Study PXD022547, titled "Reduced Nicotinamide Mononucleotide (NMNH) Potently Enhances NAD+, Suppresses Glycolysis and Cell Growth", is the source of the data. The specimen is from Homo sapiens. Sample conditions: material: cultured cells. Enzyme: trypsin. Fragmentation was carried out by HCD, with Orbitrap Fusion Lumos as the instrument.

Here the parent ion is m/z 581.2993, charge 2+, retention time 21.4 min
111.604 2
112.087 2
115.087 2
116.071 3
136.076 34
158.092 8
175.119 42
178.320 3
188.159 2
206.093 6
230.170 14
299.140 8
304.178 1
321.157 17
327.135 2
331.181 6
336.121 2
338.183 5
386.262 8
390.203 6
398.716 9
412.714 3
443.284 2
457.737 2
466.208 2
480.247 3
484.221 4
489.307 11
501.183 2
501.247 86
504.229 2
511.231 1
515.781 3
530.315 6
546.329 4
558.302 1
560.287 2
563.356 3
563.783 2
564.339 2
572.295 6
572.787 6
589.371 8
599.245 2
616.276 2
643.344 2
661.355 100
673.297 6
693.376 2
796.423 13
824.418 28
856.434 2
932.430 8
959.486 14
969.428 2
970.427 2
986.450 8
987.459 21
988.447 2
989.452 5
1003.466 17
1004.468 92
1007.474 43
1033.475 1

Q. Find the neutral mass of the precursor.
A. The expression (m/z − 1.00728) × 2 evaluates to 1160.584 Da.

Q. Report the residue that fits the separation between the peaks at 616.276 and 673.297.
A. The spacing of 57.021 matches glycine (G), whose residue mass is 57.021.

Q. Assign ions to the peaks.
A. y1 at 175.12, y2 at 338.18, y3 at 501.25, y4 at 616.28, y5 at 673.30, y6++ at 515.78, b2 at 489.31, b3 at 546.33, b4 at 661.36, b4++ at 331.18, b5 at 824.42, b5++ at 412.71, y1-NH3 at 158.09, y2-NH3 at 321.16, y3-NH3 at 484.22, y4-NH3 at 599.25, b4-H2O at 643.34, a5 at 796.42, parent-H2O++ at 572.30, parent-NH3++ at 572.79, internal YY-CO at 299.14, internal YY at 327.14, internal GDY at 336.12, internal K[TMT6plex]GD at 530.32, internal K[TMT6plex]GDY at 693.38, imm(R-NH3) at 112.09, imm(Y) at 136.08, tag ion at 230.17

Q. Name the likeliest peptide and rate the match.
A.
* MK[TMT6plex]GDYYR (prob. 0.99)